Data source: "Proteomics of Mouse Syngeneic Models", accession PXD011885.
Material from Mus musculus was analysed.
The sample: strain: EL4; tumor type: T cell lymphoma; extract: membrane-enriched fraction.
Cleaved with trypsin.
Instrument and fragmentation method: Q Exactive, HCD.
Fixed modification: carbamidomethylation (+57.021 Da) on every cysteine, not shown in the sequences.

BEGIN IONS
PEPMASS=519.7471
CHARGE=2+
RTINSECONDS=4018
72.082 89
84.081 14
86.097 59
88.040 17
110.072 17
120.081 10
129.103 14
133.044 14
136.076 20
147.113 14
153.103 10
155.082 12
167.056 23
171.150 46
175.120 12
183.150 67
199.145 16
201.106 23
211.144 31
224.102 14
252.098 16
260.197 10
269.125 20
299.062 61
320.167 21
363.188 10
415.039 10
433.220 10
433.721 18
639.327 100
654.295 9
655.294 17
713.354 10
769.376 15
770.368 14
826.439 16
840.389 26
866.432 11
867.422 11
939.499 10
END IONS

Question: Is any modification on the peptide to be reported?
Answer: None to report.

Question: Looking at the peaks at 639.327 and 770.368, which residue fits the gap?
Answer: Spacing 131.041 -> methionine (M), residue mass 131.040.

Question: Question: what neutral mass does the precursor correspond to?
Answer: The expression (m/z − 1.00728) × 2 evaluates to 1037.480 Da.

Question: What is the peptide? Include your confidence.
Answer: NGPMPYGFR (0.99)

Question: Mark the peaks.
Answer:
* 639.33 = y5
* 320.17 = y5++
* 136.08 = immonium Y
* 269.13 = b3
* 252.10 = b3-NH3
* 770.37 = y6
* 175.12 = y1
* 867.42 = y7
* 120.08 = immonium F

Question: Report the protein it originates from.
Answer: Rhomboid-related protein 4 (Rhbdd1, Q8BHC7), residues 290 to 298.